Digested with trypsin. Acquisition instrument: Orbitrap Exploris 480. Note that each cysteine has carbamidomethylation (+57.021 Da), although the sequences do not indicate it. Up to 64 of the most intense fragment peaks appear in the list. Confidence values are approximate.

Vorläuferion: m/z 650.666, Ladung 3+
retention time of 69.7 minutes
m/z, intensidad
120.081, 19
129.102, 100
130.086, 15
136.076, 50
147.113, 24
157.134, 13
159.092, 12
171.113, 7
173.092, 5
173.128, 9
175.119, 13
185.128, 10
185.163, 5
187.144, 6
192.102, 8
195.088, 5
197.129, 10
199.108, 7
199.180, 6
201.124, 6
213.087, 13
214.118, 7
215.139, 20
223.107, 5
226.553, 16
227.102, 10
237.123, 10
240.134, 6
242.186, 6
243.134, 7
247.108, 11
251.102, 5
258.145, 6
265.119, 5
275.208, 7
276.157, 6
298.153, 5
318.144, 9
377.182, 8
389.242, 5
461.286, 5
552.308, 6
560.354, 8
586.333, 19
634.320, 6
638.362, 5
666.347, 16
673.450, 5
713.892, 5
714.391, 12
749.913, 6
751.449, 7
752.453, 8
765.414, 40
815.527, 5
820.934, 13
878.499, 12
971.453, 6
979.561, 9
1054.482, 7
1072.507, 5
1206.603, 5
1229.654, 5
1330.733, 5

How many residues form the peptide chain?
The peptide is 16 residues long.

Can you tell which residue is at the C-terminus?
K, that is, lysine.

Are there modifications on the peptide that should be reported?
No.

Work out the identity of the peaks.
147.113 -> y1, 276.157 -> y2, 389.242 -> y3, 552.308 -> y4, 666.347 -> y5, 765.414 -> y6, 878.499 -> y7, 979.561 -> y8, 242.186 -> b2, 971.453 -> b8, 1072.507 -> b9, 129.102 -> y1-H2O, 130.086 -> y1-NH3, 258.145 -> y2-H2O, 377.182 -> b6-NH3^2, 1054.482 -> b9-H2O, 634.320 -> b11-NH3^2, 136.076 -> immonium Y

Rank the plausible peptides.
IKYSYDSNTIVNYLEK
How sure: firm, 99%

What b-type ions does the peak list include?
b2, b8 and b9.